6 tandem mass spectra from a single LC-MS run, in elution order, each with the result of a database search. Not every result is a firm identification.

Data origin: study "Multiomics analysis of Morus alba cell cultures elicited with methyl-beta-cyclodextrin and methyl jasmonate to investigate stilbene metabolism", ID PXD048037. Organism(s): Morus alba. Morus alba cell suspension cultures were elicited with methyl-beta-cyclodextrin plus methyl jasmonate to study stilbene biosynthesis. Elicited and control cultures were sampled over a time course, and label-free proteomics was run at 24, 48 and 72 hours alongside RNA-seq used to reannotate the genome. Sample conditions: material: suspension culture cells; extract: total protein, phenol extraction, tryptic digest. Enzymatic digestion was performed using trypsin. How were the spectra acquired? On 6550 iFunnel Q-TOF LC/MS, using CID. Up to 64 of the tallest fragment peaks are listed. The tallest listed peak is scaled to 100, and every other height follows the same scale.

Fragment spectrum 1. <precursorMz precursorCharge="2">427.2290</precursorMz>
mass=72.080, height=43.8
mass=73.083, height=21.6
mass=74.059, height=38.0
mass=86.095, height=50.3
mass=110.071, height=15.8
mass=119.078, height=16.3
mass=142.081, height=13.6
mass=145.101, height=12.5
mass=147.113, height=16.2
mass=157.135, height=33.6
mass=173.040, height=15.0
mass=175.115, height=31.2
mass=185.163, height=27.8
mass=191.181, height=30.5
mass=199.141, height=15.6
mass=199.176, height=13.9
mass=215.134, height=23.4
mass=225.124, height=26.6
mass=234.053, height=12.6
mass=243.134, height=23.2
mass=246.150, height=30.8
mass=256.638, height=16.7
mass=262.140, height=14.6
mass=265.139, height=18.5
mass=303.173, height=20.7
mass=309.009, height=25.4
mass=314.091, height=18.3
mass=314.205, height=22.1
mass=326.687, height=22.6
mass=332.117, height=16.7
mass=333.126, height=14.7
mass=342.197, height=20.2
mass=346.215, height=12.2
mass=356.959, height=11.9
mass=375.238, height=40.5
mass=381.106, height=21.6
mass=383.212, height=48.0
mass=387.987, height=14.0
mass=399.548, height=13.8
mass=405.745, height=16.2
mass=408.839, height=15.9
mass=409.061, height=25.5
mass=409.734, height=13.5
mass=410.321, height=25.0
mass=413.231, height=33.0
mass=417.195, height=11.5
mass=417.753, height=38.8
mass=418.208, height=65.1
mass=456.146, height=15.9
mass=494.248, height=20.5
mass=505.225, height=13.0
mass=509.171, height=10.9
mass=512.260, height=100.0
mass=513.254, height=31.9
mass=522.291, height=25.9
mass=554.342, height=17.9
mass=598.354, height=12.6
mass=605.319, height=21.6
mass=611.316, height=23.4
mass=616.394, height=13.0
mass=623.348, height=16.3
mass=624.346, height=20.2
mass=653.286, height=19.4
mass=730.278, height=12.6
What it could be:
1. (fo)-TLVEHAR: 0.80
2. something unlisted: 0.20
Assignments: 72.080 [immonium V]; 74.059 [immonium T]; 86.095 [immonium L/I]; 110.071 [immonium H]; 175.115 [y1]; 215.134 [a2]; 225.124 [b2-H2O]; 243.134 [b2]; 246.150 [y2]; 314.205 [a3]; 342.197 [b3]; 383.212 [y3]; 494.248 [y4-H2O]; 512.260 [y4]; 611.316 [y5]

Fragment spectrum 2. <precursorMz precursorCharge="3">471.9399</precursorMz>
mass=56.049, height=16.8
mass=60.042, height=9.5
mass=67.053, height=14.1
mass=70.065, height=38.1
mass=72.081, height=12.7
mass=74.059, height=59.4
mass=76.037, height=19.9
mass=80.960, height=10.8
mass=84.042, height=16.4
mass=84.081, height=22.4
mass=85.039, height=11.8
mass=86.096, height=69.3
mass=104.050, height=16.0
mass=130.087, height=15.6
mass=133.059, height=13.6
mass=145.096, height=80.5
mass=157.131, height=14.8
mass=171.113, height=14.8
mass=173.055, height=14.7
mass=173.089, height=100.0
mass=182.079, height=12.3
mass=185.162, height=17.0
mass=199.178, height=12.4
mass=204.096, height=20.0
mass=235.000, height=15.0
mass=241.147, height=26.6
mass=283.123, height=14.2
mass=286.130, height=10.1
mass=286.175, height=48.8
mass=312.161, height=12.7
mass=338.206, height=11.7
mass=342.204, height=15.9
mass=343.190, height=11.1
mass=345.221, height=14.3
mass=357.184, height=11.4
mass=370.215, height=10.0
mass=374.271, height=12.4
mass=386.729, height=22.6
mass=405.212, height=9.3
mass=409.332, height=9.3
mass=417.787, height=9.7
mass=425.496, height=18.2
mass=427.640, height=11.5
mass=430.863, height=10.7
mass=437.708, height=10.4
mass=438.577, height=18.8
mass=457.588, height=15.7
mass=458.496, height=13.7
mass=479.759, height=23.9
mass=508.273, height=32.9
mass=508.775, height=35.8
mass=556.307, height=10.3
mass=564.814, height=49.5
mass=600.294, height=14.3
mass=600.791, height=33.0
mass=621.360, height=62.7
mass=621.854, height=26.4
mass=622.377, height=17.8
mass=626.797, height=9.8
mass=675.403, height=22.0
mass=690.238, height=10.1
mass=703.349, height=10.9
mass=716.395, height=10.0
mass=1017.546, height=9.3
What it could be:
1. TALLGDAPSVDVKK: 0.99
Modifications: none
Precursor error: +7.3 ppm
Backbone bonds with an ion: 8 of 13
Assignments: 70.065 [immonium P]; 72.081 [immonium V]; 74.059 [y1++]; 84.081 [immonium K-NH3]; 86.096 [immonium L/I]; 130.087 [y1-NH3]; 145.096 [a2]; 171.113 [int(LG)]; 173.055 [int(GD)]; 173.089 [b2]; 286.175 [b3]; 338.206 [y6++]; 374.271 [y3]; 386.729 [y7++]; 479.759 [y9++]; 508.273 [y10++]; 508.775 [y10++ M+1]; 556.307 [y11-NH3++]; 564.814 [y11++]; 621.360 [y12++]; 675.403 [y6]

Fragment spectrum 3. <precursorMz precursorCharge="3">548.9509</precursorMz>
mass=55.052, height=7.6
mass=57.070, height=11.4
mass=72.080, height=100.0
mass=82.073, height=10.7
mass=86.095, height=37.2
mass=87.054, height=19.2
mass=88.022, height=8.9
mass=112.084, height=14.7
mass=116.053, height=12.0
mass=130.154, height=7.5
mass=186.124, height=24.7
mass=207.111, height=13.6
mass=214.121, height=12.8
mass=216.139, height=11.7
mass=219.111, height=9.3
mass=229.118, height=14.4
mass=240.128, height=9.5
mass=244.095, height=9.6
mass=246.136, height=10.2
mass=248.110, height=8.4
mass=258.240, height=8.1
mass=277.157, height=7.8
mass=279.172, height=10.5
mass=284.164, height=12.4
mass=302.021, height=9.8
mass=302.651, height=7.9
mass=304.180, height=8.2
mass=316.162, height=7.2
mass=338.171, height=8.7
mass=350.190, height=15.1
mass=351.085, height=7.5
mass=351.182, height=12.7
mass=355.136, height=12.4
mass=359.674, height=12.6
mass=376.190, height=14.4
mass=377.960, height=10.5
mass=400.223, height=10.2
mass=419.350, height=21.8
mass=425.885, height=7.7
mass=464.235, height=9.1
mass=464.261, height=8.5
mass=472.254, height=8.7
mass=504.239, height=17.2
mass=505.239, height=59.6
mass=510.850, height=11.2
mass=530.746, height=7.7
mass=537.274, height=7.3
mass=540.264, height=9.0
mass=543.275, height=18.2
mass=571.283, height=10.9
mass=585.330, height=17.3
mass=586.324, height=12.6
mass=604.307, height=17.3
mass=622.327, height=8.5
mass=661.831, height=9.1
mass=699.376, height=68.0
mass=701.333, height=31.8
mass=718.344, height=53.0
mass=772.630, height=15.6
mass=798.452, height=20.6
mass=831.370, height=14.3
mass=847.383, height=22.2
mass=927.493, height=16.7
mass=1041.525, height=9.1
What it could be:
1. RLS(fo)SINVENVESNR: 0.30
2. RLSS(fo)INVENVESNR: 0.30
3. (fo)-RLSSINVENVESNR: 0.25
The site of the modification is ambiguous.
Assignments (first sequence): 72.080 [immonium V]; 86.095 [immonium L/I]; 87.054 [immonium N]; 229.118 [int(LS(fo))]; 284.164 [b5-H2O++]; 302.651 [y5++]; 350.190 [b6++]; 359.674 [y6++]; 376.190 [y3]; 472.254 [b4]; 505.239 [y4]; 530.746 [y9++]; 543.275 [precursor-NH3+++]; 585.330 [b5]; 604.307 [y5]; 699.376 [b6]; 718.344 [y6]; 798.452 [b7]; 847.383 [y7]; 927.493 [b8]; 1041.525 [b9]

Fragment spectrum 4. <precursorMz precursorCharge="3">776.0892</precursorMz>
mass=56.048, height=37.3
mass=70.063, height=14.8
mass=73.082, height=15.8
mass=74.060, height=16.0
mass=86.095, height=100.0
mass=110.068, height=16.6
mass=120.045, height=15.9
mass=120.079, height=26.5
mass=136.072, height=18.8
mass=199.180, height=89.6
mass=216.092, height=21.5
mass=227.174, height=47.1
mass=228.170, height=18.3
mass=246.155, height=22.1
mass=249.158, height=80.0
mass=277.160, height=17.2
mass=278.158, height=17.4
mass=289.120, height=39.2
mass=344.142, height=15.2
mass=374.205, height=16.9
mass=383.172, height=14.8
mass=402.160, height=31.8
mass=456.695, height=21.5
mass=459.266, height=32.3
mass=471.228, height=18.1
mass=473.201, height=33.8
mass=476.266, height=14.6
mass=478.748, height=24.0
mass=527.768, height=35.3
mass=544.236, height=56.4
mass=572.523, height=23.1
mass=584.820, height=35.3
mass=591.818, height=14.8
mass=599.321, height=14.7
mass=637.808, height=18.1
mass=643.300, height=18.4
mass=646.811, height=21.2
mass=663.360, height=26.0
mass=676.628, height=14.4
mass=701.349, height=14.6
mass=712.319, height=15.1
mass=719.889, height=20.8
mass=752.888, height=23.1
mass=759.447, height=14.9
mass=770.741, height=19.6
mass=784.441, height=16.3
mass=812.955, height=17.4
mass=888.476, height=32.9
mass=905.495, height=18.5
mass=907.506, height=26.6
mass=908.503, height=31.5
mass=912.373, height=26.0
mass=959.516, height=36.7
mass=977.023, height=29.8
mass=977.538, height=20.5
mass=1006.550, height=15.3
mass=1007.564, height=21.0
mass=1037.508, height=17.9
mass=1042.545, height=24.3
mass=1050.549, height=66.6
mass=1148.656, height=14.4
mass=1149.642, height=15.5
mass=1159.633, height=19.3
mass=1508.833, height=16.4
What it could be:
1. LIM(ox)GSVSNHVISLAECPVTIVK: 0.90
Modifications: oxidation on M3
Precursor error: +0.9 ppm
Backbone bonds with an ion: 9 of 21
Assignments: 70.063 [immonium P]; 74.060 [y1++]; 86.095 [immonium L/I]; 110.068 [immonium H]; 199.180 [a2]; 227.174 [b2]; 228.170 [y2-H2O]; 374.205 [b3]; 527.768 [b10++]; 599.321 [b6-H2O]; 719.889 [b14++]; 759.447 [y7]; 888.476 [y8]; 959.516 [y9]; 977.023 [y19++]; 1037.508 [b10-NH3]; 1050.549 [y20++]; 1159.633 [y11]; 1508.833 [y14]

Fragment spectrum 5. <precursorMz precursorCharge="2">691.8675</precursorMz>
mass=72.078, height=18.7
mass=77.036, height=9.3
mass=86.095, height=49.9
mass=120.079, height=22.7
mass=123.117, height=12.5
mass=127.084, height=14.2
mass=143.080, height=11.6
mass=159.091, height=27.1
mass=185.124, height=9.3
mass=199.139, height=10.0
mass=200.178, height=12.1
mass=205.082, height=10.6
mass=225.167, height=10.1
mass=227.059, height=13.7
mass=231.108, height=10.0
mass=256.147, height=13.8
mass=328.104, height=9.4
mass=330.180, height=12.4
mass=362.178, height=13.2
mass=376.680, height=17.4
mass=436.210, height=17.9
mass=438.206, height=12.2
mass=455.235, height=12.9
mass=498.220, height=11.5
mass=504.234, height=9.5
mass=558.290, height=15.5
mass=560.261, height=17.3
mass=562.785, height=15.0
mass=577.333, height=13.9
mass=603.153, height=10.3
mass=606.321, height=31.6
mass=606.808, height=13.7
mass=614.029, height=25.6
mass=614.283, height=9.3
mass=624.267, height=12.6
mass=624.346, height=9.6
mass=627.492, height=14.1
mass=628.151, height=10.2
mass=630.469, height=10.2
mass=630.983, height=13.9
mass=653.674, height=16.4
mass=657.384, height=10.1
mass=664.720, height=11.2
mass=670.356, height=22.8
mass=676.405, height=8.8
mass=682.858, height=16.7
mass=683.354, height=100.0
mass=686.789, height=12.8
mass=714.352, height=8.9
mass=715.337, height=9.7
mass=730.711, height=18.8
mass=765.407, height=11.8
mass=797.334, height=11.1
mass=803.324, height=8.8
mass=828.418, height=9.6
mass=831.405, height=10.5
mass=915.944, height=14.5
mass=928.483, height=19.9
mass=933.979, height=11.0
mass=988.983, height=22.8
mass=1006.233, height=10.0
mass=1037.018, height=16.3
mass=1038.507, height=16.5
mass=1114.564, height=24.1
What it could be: no peptide assigned

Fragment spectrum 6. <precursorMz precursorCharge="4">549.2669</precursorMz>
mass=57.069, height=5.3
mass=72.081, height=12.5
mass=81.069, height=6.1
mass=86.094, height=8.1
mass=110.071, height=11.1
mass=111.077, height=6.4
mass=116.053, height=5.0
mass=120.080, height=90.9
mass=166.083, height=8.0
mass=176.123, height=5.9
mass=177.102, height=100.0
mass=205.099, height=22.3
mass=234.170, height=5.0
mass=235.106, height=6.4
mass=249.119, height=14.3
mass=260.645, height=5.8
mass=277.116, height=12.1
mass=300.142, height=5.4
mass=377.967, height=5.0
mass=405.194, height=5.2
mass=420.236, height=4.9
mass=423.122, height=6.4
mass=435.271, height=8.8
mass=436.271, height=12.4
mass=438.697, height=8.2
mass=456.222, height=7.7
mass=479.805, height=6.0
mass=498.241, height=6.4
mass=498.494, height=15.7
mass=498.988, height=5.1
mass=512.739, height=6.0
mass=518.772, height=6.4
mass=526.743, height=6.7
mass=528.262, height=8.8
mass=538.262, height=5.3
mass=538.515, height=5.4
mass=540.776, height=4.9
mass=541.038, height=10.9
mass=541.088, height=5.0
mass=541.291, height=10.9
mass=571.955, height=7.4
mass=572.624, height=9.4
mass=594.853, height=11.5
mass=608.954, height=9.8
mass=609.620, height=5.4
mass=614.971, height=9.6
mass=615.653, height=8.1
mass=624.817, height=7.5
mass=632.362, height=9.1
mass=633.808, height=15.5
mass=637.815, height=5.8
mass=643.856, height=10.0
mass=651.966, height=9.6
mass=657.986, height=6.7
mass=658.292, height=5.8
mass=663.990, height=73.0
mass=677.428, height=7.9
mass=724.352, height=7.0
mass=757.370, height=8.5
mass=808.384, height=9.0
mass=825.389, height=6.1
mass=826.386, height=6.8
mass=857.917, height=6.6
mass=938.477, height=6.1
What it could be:
1. GFFEVTHDVSHLTCADFLR: 0.99
Modifications: none
Precursor error: +3.3 ppm
Backbone bonds with an ion: 9 of 18
Assignments: 72.081 [immonium V]; 86.094 [immonium L/I]; 110.071 [immonium H]; 120.080 [immonium F]; 177.102 [a2]; 205.099 [b2]; 435.271 [y3]; 538.262 [y9++]; 571.955 [y15+++]; 614.971 [y16+++]; 663.990 [y17+++]; 724.352 [y6]; 757.370 [y13++]; 808.384 [y7-NH3]; 825.389 [y7]; 938.477 [y8]